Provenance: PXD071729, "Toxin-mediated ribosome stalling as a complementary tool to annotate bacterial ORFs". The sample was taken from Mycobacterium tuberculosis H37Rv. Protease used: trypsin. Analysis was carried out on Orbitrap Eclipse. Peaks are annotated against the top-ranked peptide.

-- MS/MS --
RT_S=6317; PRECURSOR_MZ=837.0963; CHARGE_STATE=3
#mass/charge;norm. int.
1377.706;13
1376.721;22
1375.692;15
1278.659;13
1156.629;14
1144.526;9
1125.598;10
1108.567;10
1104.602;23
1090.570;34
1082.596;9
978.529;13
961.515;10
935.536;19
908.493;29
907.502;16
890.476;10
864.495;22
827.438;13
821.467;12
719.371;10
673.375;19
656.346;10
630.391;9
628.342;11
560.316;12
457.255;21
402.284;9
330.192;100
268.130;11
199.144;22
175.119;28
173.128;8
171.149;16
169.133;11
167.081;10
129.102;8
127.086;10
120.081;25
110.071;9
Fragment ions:
mz,ion
175.119,y(1) +R
908.493,y(8)
1104.602,y(10) +PV
719.371,b(6)
890.476,y(8)-H2O
110.071,Imm-H
Plausible peptides:
1) HELPLEMESEPLPVPTTAIYSR (prob. 0.60)